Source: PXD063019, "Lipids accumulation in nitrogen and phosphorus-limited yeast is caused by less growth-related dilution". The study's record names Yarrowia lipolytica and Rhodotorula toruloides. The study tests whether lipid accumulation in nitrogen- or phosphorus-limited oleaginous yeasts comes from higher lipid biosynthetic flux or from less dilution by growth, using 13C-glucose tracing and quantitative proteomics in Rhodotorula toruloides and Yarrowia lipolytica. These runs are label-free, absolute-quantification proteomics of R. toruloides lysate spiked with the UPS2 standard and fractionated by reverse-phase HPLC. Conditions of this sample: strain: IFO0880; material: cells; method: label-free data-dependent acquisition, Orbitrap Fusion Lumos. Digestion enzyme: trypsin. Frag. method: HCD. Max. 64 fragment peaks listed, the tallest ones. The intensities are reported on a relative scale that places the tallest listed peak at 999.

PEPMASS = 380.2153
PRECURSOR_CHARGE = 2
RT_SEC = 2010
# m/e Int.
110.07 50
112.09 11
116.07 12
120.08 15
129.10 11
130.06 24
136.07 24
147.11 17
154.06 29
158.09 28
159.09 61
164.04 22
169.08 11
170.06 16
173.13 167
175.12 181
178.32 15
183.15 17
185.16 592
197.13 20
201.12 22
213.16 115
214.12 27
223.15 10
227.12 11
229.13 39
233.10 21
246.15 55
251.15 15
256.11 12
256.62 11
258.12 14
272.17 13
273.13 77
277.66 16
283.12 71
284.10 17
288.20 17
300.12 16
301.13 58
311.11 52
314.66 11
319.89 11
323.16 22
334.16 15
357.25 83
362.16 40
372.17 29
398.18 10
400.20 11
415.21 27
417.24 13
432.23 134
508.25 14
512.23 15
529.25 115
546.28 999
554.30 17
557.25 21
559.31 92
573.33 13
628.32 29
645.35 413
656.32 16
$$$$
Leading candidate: SLSDPIK, weak
Peaks accounted for:
129.10	y1-H2O
147.11	y1
173.13	a2
201.12	b2
357.25	y3
559.31	y5